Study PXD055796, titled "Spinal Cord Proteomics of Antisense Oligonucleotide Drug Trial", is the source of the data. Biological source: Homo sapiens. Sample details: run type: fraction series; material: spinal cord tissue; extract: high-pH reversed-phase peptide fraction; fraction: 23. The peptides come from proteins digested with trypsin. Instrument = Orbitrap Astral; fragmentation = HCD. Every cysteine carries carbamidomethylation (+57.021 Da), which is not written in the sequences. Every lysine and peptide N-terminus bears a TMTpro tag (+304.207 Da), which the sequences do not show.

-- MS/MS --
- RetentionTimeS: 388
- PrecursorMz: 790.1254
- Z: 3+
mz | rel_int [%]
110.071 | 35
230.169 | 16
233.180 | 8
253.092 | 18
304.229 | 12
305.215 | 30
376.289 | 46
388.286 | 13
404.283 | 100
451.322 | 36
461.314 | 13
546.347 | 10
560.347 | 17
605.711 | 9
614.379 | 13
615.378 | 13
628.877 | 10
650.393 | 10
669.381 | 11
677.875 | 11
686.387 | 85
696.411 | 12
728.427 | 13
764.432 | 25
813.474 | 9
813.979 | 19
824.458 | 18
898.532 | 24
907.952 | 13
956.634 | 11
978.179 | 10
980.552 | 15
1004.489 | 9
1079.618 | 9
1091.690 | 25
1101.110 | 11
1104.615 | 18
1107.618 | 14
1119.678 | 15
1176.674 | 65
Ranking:
- RPAILTYHDVGLNYK: high
Formula: C97[13C]14H176N24[15N]4O28; Theoretical neutral mass: 2367.3560 Da; Error: -0.7 ppm; Explained intensity: 43%
Peak labels: imm(H) at 110.071; intact tag at 305.215; y1 at 451.322; b1 at 461.314; b7²⁺ at 560.347; y2 at 614.379; b8²⁺ at 628.877; b9-NH3²⁺ at 677.875; b9²⁺ at 686.387; y3 at 728.427; b11²⁺ at 764.432; y5 at 898.532; b6 at 956.634; a7 at 1091.690; b7 at 1119.678